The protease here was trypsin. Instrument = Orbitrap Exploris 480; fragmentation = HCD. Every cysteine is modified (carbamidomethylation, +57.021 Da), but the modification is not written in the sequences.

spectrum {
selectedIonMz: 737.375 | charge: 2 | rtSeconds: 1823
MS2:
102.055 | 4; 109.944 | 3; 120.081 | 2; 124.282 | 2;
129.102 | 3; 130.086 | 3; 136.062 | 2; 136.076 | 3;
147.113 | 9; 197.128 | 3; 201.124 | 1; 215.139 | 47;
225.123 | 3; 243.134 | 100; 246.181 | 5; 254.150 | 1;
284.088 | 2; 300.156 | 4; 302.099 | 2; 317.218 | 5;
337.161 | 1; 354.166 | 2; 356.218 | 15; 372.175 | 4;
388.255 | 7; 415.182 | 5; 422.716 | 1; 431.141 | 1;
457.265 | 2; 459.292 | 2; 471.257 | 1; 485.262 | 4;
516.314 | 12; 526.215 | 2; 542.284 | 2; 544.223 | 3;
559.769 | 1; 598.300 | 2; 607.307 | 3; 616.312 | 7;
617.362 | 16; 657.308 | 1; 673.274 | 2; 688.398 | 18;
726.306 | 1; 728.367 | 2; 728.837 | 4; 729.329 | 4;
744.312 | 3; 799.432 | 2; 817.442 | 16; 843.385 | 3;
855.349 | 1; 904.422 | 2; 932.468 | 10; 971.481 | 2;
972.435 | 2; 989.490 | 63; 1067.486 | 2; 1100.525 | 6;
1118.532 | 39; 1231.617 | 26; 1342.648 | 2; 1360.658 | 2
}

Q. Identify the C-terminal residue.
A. Lysine (K).

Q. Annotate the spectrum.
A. imm E (102.055), y1-H2O (129.102), y1-NH3 (130.086), y1 (147.113), a2 (215.139), b2-H2O (225.123), b2 (243.134), y2 (246.181), int. EGD-H2O (284.088), int. LEG (300.156), int. EGD (302.099), y3 (317.218), int. ELE-H2O (354.166), b3 (356.218), int. ELE (372.175), y4 (388.255), int. LEGD (415.182), int. EGDE (431.141), a4 (457.265), y5 (459.292), b4 (485.262), y6 (516.314), b5 (542.284), y12^2+ (559.769), y13-H2O^2+ (607.307), y13^2+ (616.312), y7 (617.362), b6 (657.308), y8 (688.398), prec-H2O^2+ (728.367), y9-H2O (799.432), y9 (817.442), y10 (932.468), y11-H2O (971.481), y11 (989.490), y12-H2O (1100.525), y12 (1118.532), y13 (1231.617), y14-H2O (1342.648), y14 (1360.658)

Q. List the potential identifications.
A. LELEGDEATGAAAVK [confident, 99%]

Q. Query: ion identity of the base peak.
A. The ion b2 gives the peak at m/z 243.134; it corresponds to the first 2 residues (LE), charge 1+.

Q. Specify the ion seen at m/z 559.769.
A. Peak m/z 559.769 -> y12^2+: the last 12 residues (EGDEATGAAAVK), charge 2+.